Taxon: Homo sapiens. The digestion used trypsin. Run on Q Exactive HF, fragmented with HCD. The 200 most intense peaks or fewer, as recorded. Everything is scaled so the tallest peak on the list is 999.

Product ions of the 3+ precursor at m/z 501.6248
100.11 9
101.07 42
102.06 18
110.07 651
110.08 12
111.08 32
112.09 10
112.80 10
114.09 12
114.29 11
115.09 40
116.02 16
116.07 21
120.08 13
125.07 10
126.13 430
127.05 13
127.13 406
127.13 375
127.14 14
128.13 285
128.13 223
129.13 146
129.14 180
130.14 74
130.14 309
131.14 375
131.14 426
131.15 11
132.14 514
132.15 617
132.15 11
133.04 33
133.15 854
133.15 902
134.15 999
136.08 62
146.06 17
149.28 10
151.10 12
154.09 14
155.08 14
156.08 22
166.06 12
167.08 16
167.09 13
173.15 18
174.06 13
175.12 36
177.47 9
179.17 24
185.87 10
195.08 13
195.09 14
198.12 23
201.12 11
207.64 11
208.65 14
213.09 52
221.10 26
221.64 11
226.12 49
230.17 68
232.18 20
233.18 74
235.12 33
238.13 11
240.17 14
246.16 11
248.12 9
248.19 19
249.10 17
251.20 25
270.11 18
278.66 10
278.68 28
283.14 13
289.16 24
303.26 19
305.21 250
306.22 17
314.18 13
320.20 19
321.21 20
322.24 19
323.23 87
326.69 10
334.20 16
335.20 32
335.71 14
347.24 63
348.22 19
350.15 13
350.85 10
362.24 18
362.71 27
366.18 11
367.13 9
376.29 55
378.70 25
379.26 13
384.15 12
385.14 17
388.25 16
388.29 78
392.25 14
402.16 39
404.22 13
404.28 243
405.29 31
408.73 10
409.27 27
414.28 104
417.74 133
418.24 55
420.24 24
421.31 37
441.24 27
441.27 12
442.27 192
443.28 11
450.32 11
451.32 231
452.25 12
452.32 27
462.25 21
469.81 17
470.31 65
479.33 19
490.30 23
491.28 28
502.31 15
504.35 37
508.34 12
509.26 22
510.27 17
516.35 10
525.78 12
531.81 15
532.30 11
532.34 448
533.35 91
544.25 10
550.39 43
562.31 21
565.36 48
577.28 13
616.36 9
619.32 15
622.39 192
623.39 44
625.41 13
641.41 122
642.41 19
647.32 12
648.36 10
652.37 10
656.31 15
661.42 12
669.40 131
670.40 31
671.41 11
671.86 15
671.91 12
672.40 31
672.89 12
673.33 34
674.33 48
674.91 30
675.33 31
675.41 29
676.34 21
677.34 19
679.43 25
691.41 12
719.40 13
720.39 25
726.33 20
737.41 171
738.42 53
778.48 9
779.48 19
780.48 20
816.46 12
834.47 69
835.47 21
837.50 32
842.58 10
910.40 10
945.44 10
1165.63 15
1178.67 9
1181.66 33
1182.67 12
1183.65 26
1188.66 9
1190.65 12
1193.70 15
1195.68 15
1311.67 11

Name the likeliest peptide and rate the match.
[+304.2071]-VQHPN[+0.9840]GNK[+304.2071] [99%]

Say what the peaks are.
451.32 y(1)+ +K[+304.2071] | 565.36 y(2)+ +N | 622.39 y(3)+ +G | 737.41 y(4)+ +N[+0.9840] | 834.47 y(5)+ +P | 417.74 y(5)++ | 404.28 b(1)+ +[+304.2071]-V | 532.34 b(2)+ +Q | 669.40 b(3)+ +H | 335.20 b(3)++ | 441.24 b(5)++ +PN[+0.9840] | 720.39 y(4)-NH3+ | 652.37 b(3)-NH3+ | 326.69 b(3)-NH3++ | 376.29 a(1)+ | 504.35 a(2)+ | 641.41 a(3)+ | 213.09 internal PN[+0.9840] | 235.12 internal HP | 270.11 internal PN[+0.9840]G | 350.15 internal HPN[+0.9840] | 384.15 internal PN[+0.9840]GN | 101.07 imm(Q) | 110.07 imm(H) | 305.21 whole tag | 126.13 tag reporter | 127.13 tag reporter | 127.13 tag reporter | 127.14 tag reporter | 128.13 tag reporter | 128.13 tag reporter | 129.13 tag reporter | 129.14 tag reporter | 130.14 tag reporter | 130.14 tag reporter | 131.14 tag reporter | 131.14 tag reporter | 132.14 tag reporter | 132.15 tag reporter | 132.15 tag reporter | 133.15 tag reporter | 133.15 tag reporter | 134.15 tag reporter | 111.08 imm(H) 13C | 306.22 whole tag 13C | 335.71 b(3)++ 13C | 405.29 b(1)+ 13C | 418.24 y(5)++ 13C | 452.32 y(1)+ 13C | 533.35 b(2)+ 13C | 623.39 y(3)+ 13C | 642.41 a(3)+ 13C | 670.40 b(3)+ 13C | 671.41 b(3)+ 13C2 | 738.42 y(4)+ 13C | 835.47 y(5)+ 13C

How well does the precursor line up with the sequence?
+1.8 ppm, based on a calculated m/z of 501.6239.